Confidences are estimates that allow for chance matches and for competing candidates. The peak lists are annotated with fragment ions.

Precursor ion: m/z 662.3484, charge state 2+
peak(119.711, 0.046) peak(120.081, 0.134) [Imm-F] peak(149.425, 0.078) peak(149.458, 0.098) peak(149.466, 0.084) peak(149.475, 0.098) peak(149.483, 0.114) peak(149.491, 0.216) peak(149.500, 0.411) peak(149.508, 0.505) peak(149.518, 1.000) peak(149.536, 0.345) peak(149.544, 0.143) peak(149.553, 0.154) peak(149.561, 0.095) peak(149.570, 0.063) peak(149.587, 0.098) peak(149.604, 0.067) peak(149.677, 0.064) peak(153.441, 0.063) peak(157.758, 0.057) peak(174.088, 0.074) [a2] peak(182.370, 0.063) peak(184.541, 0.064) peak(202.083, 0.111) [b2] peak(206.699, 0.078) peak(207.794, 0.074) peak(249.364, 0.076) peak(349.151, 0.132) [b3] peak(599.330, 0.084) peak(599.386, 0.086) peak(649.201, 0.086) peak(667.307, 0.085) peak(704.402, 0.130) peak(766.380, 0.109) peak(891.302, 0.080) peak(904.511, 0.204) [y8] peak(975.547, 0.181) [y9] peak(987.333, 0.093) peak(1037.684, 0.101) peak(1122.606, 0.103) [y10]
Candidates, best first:
1. NSFASILNTQTK: 90%
Calculated mass: 1322.6830 Da; Mass error: -0.6 ppm; Explained intensity: 16%; Bond coverage: 3 of 11; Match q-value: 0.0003; Source protein: BRCT domain-containing protein (PBANKA_1337600, A0A509AQ24); Location: 824-835

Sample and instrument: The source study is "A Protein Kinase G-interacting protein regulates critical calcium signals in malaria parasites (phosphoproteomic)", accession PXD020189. Source species: Plasmodium berghei ANKA. The sample: strain: ANKA. Peptides were generated by digestion with trypsin. Measured on Orbitrap Fusion Lumos.